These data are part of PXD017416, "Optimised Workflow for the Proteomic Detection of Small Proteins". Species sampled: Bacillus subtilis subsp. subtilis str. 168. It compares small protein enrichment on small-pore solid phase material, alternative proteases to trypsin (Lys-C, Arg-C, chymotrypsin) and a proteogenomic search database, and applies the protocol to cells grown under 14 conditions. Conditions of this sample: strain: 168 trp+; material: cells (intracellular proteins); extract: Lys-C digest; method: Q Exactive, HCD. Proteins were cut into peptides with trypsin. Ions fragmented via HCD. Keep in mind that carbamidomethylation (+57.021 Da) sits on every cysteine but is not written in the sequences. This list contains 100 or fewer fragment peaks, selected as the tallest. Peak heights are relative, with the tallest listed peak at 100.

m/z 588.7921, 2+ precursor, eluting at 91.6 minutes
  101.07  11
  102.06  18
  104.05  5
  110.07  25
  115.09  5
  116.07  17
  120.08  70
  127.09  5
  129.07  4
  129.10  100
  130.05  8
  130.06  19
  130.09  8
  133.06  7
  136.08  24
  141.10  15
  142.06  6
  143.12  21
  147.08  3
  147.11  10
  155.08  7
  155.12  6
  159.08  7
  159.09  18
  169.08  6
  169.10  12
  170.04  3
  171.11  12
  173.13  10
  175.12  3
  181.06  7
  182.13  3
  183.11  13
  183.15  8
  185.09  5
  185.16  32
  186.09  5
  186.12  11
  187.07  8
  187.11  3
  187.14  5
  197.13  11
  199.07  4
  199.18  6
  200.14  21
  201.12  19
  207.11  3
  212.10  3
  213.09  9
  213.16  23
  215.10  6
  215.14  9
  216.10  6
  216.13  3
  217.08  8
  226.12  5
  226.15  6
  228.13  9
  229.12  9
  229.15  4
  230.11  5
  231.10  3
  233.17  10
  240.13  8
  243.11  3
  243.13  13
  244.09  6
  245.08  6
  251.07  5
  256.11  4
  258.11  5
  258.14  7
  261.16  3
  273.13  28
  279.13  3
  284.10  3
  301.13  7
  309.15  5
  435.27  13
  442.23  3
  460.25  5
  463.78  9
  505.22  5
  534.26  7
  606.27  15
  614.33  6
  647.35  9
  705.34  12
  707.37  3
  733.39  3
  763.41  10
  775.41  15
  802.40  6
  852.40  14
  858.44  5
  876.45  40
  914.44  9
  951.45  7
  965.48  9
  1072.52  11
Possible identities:
1. NWTQIRDFP | 0.90
Modified residues: none
Calculated mass: 1175.5724 Da
Share of listed intensity explained: 22%
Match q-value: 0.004
Species: Bacillus subtilis
Neutral mass: 1175.570 Da
Order not fixed by the main ion series: N1-W2, R6-D7
Fragment matches:
mz,ion
101.07,imm Q
116.07,y1
120.08,imm F
159.09,imm W
273.13,a2
284.10,b2-NH3
301.13,b2
534.26,y4
647.35,y5
775.41,y6
858.44,y7-H2O
876.45,y7
914.44,b7